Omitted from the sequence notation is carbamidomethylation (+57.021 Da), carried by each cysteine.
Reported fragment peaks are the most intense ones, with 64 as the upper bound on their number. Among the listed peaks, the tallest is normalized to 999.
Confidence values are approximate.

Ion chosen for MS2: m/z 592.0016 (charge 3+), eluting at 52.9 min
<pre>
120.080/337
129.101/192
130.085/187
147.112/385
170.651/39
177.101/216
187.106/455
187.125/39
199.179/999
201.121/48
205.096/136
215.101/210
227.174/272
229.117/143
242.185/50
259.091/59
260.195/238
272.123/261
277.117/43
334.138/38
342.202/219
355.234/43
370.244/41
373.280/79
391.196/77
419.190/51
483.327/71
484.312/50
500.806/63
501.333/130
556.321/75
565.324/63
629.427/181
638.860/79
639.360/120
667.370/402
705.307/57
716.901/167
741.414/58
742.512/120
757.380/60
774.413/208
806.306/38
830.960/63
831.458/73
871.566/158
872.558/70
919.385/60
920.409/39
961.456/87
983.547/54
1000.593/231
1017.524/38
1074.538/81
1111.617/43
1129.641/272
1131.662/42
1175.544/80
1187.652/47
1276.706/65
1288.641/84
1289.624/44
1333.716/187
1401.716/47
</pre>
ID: ILDVGFEEELKQIIK
P(correct): 0.99
Mods: none | Calculated monoisotopic mass: 1772.9924 Da | Matched intensity: 87% | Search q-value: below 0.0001 | Measured neutral mass: 1772.983 Da
Fragment ions: 147.112 y1, 260.195 y2, 373.280 y3, 501.333 y4, 629.427 y5, 742.512 y6, 871.566 y7, 1000.593 y8, 500.806 y8++, 1129.641 y9, 565.324 y9++, 1276.706 y10, 638.860 y10++, 1333.716 y11, 667.370 y11++, 716.901 y12++, 830.960 y14++, 227.174 b2, 342.202 b3, 774.413 b7, 1401.716 b12, 129.101 y1-H2O, 130.085 y1-NH3, 242.185 y2-H2O, 483.327 y4-H2O, 484.312 y4-NH3, 1111.617 y9-H2O, 556.321 y9-H2O++, 199.179 a2, 177.101 GF-CO internal, 187.106 DV-CO internal, 201.121 LD-CO internal, 205.096 GF internal, 215.101 DV internal, 229.117 LD internal, 259.091 EE internal, 272.123 DVG internal, 277.117 FE internal, 334.138 GFE internal, 355.234 QII internal, 370.244 LKQ internal, 419.190 DVGF internal, 120.080 imm(F), 639.360 y10++ isotope, 831.458 y14++ isotope

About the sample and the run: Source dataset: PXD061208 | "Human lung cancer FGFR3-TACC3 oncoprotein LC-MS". Sample organism: Homo sapiens. The study looks for interaction partners that may mediate oncogenesis driven by the FGFR3-TACC3 fusion in lung cancer. FLAG immunoprecipitates from A549 cells expressing FGFR3 or one of two FGFR3-TACC3 fusion variants (FTS, FTL) were analysed by label-free quantitative proteomics. Conditions of this sample: strain: A549; material: cell lysate immunoprecipitate; extract: anti-FLAG immunoprecipitation. The proteins were cleaved with trypsin. Instrument used: Orbitrap Exploris 480. Fragmentation used: HCD.